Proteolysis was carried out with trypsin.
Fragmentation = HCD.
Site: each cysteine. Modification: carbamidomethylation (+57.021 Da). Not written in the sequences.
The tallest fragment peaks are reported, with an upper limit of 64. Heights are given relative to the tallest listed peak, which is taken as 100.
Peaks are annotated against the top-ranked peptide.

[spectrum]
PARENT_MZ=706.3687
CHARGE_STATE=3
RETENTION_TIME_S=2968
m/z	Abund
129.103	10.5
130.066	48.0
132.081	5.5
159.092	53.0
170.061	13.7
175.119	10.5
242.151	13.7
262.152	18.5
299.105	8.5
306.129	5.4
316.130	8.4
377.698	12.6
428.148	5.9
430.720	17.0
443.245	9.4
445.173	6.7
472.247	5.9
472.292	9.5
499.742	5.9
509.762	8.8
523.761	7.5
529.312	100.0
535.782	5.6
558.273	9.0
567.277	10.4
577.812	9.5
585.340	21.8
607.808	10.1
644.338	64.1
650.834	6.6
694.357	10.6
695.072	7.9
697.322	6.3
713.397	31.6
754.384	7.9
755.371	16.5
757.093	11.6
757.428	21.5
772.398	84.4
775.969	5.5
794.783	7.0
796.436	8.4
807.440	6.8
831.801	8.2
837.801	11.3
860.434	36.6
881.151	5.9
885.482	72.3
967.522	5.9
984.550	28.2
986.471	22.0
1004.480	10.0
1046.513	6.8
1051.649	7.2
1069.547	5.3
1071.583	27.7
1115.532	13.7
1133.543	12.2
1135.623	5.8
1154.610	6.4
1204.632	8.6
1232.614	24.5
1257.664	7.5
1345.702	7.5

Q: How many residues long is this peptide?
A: Residues: 18.

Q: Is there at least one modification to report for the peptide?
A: Yes. To be listed: oxidation on M7.

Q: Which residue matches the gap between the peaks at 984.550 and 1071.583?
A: Observed difference: 87.033. Matching residue: serine (S). Residue mass: 87.032.

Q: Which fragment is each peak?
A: 159.092 is W immonium, 175.119 is y1, 242.151 is internal LQ, 262.152 is y2, 377.698 is y7-H2O^2, 430.720 is b7^2, 443.245 is y8^2, 472.292 is y4, 523.761 is b8^2, 529.312 is y5, 558.273 is b9-H2O^2, 567.277 is b9^2, 585.340 is b5, 607.808 is b10-H2O^2, 644.338 is y6, 713.397 is b6, 754.384 is y7-H2O, 755.371 is y7-NH3, 772.398 is y7, 796.436 is b7-CH4SO, 860.434 is b7, 885.482 is y8, 967.522 is y9-NH3, 984.550 is y9, 1046.513 is b8, 1069.547 is b9-CH4SO, 1071.583 is y10, 1115.532 is b9-H2O, 1133.543 is b9, 1232.614 is b10, 1257.664 is y11, 1345.702 is b11

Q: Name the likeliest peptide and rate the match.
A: SREVLQM(ox)WSVLQDGPISR (confidence 0.99)